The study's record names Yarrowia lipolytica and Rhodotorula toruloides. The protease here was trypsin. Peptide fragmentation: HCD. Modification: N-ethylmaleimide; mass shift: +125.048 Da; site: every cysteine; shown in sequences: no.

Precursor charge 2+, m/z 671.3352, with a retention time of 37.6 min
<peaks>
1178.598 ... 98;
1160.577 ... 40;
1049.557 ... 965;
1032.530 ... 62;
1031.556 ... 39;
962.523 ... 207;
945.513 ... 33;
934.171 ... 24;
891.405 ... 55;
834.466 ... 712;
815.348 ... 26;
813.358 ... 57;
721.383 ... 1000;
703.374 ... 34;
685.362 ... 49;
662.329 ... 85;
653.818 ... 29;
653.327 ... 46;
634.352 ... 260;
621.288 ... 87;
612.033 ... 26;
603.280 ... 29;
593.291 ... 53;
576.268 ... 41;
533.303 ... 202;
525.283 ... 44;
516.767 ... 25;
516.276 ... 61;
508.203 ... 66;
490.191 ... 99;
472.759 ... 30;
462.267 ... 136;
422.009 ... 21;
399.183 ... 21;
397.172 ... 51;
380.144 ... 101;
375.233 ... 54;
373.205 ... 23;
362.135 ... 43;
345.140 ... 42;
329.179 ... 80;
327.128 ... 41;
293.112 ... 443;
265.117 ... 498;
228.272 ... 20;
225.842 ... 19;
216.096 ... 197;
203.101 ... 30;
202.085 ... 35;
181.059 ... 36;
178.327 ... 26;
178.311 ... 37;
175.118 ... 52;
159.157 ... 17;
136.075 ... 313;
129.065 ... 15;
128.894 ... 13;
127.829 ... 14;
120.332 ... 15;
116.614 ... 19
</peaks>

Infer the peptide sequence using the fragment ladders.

With m/z 671.3352 and charge 2+, the precursor has a neutral mass of 1340.656 Da.

y ladder as read from the C-terminus, with water plus a proton (19.018) as the base:
y1 175.118: +156.100 = R
y3 375.233: +200.115 = a gap that fits L/I + S, or T + V (order open)
y4 462.267: +87.034 = S
y5 533.303: +71.036 = A
y6 634.352: +101.049 = T
y7 721.383: +87.031 = S
y8 834.466: +113.083 = L/I
y9 962.523: +128.057 = Q
y10 1049.557: +87.034 = S
y11 1178.598: +129.041 = E
Intact peptide (MH+) less the final y ion: 163.07 = Y

b series, reading in from the N-terminus, initial value a proton (1.007):
b2 293.112: +292.105 = a gap that fits E + Y (order open)
b3 380.144: +87.032 = S
b4 508.203: +128.059 = Q
b5 621.288: +113.085 = L/I

Partial sequence: YESQLSTAS[200.115]R. I and L are not distinguished.

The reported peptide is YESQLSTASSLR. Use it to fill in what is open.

SL accounts for the 200.115 gap (calc. 200.116).
Whole peptide: calculated 1340.657 Da, measured 1340.656.

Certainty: confident
Peak assignments: 175.118 (y1), 375.233 (y3), 462.267 (y4), 533.303 (y5), 634.352 (y6), 721.383 (y7), 834.466 (y8), 962.523 (y9), 1049.557 (y10), 525.283 (y10^2+), 1178.598 (y11), 293.112 (b2), 380.144 (b3), 508.203 (b4), 621.288 (b5), 516.276 (y5-17), 703.374 (y7-18), 472.759 (y9-18^2+), 1031.556 (y10-18), 1032.530 (y10-17), 516.767 (y10-17^2+), 1160.577 (y11-18), 362.135 (b3-18), 490.191 (b4-18), 603.280 (b5-18), 265.117 (a2), 593.291 (a5), 662.329 (precursor-18^2+), 216.096 (internal-SQ), 327.128 (internal-ESQ-18), 329.179 (internal-SQL), 345.140 (internal-ESQ), 373.205 (internal-LSTA), 136.075 (imm. Y)